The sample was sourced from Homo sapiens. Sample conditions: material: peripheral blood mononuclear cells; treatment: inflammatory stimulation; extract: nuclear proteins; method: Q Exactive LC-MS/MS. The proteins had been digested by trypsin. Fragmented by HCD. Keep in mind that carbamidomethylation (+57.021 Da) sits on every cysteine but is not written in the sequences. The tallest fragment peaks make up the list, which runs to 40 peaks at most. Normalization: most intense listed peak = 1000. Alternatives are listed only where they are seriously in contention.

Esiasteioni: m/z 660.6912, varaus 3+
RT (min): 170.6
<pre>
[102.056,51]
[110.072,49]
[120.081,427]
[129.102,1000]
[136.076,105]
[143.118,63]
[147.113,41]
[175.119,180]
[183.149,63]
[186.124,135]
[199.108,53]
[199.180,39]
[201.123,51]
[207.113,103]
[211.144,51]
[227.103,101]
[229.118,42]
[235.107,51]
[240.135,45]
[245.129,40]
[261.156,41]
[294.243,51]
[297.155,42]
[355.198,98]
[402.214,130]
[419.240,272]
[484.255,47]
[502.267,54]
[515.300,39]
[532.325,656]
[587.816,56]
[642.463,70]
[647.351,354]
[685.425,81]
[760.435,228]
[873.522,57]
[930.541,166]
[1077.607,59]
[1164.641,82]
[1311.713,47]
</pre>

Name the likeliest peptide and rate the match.
1) EGKPEKFSFGLLDLPFR	0.99

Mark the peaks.
532.325 [y4]; 120.081 [imm F]; 647.351 [y5]; 419.240 [y3]; 760.435 [y6]; 175.119 [y1]; 930.541 [y8]; 186.124 [int GK]; 402.214 [y3-NH3]; 207.113 [int FS-CO]; 227.103 [int PE]; 355.198 [int KPE]; 1164.641 [y10]; 183.149 [int LP-CO]; 1077.607 [y9]; 873.522 [y7]; 502.267 [int PEKF]; 199.108 [int PE-CO]; 201.123 [int LD-CO]; 211.144 [int LP]; 235.107 [int FS]; 102.056 [a1]; 1311.713 [y11]; 229.118 [int LD]; 297.155 [b3-H2O]; 245.129 [int PF]; 515.300 [y4-NH3]

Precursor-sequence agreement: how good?
That is an error of +0.1 ppm, since the calculated m/z is 660.6912.

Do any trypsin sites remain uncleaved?
Yes, 1: after K6.